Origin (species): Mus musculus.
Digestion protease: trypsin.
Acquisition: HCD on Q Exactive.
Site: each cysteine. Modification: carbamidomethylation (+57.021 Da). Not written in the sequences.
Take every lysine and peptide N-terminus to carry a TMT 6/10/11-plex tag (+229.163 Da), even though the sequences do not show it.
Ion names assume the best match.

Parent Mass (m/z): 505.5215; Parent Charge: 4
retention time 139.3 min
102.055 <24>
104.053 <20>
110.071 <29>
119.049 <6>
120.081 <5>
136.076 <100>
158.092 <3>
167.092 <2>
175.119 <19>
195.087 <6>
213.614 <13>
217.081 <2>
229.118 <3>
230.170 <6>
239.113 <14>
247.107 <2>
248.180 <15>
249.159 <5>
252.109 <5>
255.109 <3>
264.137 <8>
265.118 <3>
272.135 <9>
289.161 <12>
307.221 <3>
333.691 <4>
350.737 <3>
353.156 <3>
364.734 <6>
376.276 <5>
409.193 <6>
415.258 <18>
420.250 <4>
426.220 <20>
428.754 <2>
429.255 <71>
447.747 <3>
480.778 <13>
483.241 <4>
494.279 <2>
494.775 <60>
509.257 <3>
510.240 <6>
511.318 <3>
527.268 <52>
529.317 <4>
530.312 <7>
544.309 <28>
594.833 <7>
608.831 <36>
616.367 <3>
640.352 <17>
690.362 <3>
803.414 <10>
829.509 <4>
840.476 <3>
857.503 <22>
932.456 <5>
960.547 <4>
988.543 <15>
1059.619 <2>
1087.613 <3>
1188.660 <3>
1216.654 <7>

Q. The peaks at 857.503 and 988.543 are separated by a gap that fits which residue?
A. The observed gap, 131.040, agrees with the residue mass of methionine (M), 131.040.

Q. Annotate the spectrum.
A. 175.12 -> y_1+ +R; 289.16 -> y_2+ +N; 426.22 -> y_3+ +H; 213.61 -> y_3++; 527.27 -> y_4+ +T; 264.14 -> y_4++; 640.35 -> y_5+ +I; 803.41 -> y_6+ +Y; 932.46 -> y_7+ +E; 364.73 -> b_5++; 857.50 -> b_6+ +E; 429.26 -> b_6++; 988.54 -> b_7+ +M; 494.78 -> b_7++; 1087.61 -> b_8+ +V; 544.31 -> b_8++; 1216.65 -> b_9+ +E; 608.83 -> b_9++; 690.36 -> b_10++ +Y; 158.09 -> y_1-NH3+; 272.14 -> y_2-NH3+; 409.19 -> y_3-NH3+; 509.26 -> y_4-H2O+; 510.24 -> y_4-NH3+; 511.32 -> b_3-NH3+; 840.48 -> b_6-NH3+; 420.25 -> b_6-H2O++; 829.51 -> a_6+; 960.55 -> a_7+; 1059.62 -> a_8+; 1188.66 -> a_9+; 217.08 -> int. SE; 229.12 -> int. VE; 239.11 -> int. TH; 252.11 -> int. HN; 353.16 -> int. THN; 102.06 -> imm. E; 104.05 -> imm. M; 110.07 -> imm. H; 136.08 -> imm. Y; 230.17 -> whole tag

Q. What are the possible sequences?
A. RAALSEMVEYITHNR
Confidence: almost certain, 99%
Also possible: none close

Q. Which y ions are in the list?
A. y1, y2, y3, y4, y5, y6 and y7.

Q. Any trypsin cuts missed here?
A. 1 skipped, after R1.

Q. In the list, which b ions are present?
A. b5, b6, b7, b8, b9 and b10.

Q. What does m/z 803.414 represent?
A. m/z 803.414 = y_6+; the last 6 residues (YITHNR), charge 1+.